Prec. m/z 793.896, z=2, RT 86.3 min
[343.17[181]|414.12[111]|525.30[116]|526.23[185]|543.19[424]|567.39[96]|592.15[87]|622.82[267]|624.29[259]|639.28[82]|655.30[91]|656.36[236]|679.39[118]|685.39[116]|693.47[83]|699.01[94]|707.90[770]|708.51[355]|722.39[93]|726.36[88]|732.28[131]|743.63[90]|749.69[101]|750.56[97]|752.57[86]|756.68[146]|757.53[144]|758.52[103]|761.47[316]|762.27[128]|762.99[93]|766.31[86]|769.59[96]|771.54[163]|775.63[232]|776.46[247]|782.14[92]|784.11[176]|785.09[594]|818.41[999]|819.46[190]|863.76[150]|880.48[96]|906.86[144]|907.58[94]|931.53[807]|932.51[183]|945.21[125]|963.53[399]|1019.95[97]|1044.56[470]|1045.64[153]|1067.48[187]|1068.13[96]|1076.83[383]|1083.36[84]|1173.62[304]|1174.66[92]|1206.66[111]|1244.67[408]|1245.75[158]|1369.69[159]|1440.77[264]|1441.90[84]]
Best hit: D(cam)GIAEILGHENYAK (prob. 0.50); alternatively (cam)-DGIAEILGHENYAK (prob. 0.40)
Localization is not certain.
Source protein: Uncharacterized protein (NWMN_1135, A0A0H3KCE0)
Residues: 44-57
Protein's organism: Staphylococcus aureus
Labelled peaks (best match): 343.17 b3, 414.12 b4, 525.30 b5-18, 543.19 b5, 622.82 y11(2+), 624.29 y5, 656.36 b6, 679.39 y12(2+), 685.39 b12(2+), 707.90 y13(2+), 761.47 y6, 762.27 y6 isotope, 769.59 b7, 785.09 precursor-18(2+), 818.41 y7, 819.46 y7 isotope, 931.53 y8, 932.51 y8 isotope, 963.53 b9, 1044.56 y9, 1045.64 y9 isotope, 1173.62 y10, 1174.66 y10 isotope, 1206.66 b11, 1244.67 y11, 1245.75 y11 isotope, 1369.69 b12, 1440.77 b13, 1441.90 b13 isotope

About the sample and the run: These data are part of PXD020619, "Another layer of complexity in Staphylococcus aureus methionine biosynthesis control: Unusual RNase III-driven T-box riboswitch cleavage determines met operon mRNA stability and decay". Sample: Staphylococcus aureus subsp. aureus str. Newman. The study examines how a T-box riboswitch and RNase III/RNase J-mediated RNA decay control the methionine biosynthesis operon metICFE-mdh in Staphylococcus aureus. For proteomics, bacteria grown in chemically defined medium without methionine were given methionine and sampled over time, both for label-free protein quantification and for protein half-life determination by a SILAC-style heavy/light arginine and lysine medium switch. Recorded for this sample: strain: Newman; material: cells; medium: chemically defined medium without methionine; treatment: methionine addition after methionine deprivation; dose: 10 mM methionine; time: 240 min after methionine addition; method: Orbitrap Elite, label-free. The sample was digested using trypsin. Fragmentation was done with CID. Fragment masses are of low resolution, good to about 0.5 m/z.